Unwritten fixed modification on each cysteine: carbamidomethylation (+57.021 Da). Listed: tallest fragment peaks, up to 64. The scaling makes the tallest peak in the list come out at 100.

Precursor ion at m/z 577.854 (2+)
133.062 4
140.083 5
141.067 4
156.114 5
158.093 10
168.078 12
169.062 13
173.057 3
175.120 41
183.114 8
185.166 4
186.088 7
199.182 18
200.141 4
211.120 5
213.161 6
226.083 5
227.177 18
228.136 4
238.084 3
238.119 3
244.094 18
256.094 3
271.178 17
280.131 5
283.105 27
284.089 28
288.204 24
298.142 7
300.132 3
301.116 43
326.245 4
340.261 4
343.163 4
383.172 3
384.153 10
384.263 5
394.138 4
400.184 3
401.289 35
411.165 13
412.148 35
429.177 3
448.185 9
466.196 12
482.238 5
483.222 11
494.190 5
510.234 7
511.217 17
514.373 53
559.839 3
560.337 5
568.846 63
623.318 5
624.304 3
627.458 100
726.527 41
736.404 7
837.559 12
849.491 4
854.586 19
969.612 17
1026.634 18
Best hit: QGDQVLLILR [very high]
PTMs: none | Monoisotopic mass: 1153.6819 Da | Share of listed intensity explained: 86% | Bond coverage: 9 of 9 | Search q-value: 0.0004 | Protein: Uncharacterized protein (MGAL_10B064201, A0A8B6GK39) | Position in protein: 254-263 | Taxon: Mytilus galloprovincialis | Precursor neutral mass: 1153.693 Da
Ions assigned: a2 = 158.093 | b2-18 = 168.078 | b2-17 = 169.062 | internal GD = 173.057 | y1 = 175.120 | internal VL-28 = 185.166 | b2 = 186.088 | internal LL-28 = 199.182 | internal QV-28 = 200.141 | internal VL = 213.161 | internal LL = 227.177 | internal QV = 228.136 | internal DQ = 244.094 | y2-17 = 271.178 | b3-18 = 283.105 | b3-17 = 284.089 | y2 = 288.204 | b3 = 301.116 | internal VLL = 326.245 | internal LLI = 340.261 | internal DQV = 343.163 | y3-17 = 384.263 | internal GDQV = 400.184 | y3 = 401.289 | b4-18 = 411.165 | b4-17 = 412.148 | b4 = 429.177 | b5-18 = 510.234 | b5-17 = 511.217 | y4 = 514.373 | precursor-18^2 = 568.846 | b6-18 = 623.318 | b6-17 = 624.304 | y5 = 627.458 | y6 = 726.527 | b7-18 = 736.404 | y7-17 = 837.559 | b8-18 = 849.491 | y7 = 854.586 | y8 = 969.612 | y9 = 1026.634

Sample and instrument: Organism of origin: Mytilus galloprovincialis. Sample conditions: material: digestive gland. The proteins had been digested by trypsin. Tandem mass spectra were obtained on LTQ Orbitrap Velos.